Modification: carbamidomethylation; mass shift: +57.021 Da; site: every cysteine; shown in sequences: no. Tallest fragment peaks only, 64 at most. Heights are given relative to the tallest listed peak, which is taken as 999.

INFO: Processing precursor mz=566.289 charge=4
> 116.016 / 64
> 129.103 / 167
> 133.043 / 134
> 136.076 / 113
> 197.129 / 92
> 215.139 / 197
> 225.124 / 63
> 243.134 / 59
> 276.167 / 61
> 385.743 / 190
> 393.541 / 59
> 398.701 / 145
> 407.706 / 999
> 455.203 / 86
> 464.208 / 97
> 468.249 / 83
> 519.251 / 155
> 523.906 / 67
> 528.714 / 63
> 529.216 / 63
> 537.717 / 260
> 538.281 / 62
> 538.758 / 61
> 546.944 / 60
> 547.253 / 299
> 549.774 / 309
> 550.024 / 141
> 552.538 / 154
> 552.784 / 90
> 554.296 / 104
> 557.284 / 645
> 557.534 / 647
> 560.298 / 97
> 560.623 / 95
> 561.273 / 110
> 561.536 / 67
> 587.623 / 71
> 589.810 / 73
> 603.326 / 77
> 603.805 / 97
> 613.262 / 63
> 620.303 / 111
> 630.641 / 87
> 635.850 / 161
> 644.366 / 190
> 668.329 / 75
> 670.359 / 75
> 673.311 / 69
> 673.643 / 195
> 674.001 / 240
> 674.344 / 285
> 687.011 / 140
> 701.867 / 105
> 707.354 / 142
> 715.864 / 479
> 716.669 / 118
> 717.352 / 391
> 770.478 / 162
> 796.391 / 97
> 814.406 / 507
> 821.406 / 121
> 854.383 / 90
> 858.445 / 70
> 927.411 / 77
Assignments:
ion	m/z
y2 +TR	276.167
y4 +NE	519.251
y5 +T	620.303
y6 +P	717.352
y7 +P	814.406
y7++	407.706
y15++	821.406
y18+++ +IQH	674.001
b2 +EI	243.134
y7-H2O	796.391
y7-H2O++	398.701
b2-H2O	225.124
b5-H2O	603.326
b8-H2O	858.445
b12-H2O++	635.850
b13-H2O++	715.864
a2	215.139
immonium C(cam)	133.043
Ranking:
#1 EIIQHPSAKGNLCPPTNETR	0.90
Mods: only the fixed ones
Chemical formula: C95H156N30O32S
Measured neutral mass: 2261.127 Da
Order taken from the database: E1-I2, I3-H5, P6-C13, N17-E18, T19-R20

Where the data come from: Sample details: run type: standard. Fragmentation method: HCD. The sample consists of synthetic peptides.